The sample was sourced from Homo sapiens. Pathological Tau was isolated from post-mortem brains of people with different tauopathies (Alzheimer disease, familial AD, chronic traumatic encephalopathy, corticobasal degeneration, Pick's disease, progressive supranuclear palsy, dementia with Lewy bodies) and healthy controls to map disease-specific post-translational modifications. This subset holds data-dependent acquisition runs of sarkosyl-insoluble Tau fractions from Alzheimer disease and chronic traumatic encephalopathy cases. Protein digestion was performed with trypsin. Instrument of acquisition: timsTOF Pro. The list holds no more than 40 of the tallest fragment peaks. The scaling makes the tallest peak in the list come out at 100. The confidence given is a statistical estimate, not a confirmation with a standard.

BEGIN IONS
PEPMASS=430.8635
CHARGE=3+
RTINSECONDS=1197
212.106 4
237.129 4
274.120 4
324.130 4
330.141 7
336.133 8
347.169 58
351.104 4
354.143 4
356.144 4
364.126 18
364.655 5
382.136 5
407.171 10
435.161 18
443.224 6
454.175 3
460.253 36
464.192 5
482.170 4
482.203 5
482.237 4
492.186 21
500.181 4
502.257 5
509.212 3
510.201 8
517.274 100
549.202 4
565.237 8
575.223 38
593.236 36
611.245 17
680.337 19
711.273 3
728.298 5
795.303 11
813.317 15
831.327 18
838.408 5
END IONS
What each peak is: y3 +GDR (347.169) | y4 +L (460.253) | y5 +G (517.274) | y6 +Y (680.337) | y8 +GT (838.408) | b3 +EDH (382.136) | b5 +AG (510.201) | b6 +T (611.245) | b8 +YG (831.327) | y3-NH3 (330.141) | y4-NH3 (443.224) | b3-H2O (364.126) | b4-H2O (435.161) | b5-H2O (492.186) | b6-H2O (593.236) | b8-H2O (813.317) | a3 (354.143) | a5 (482.203) | internal-DHA (324.130)
Proposed sequence: EDHAGTYGLGDR
Confidence: 99%
Calculated monoisotopic mass: 1289.5636 Da
Error: +3.9 ppm
Cleavages seen: 7 of 11
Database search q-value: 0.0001
Protein: Microtubule-associated protein tau (MAPT, P10636)
Position in protein: 12-23
Specificity: one end was not made by the enzyme
Order taken from the database: E1-H3, G10-R12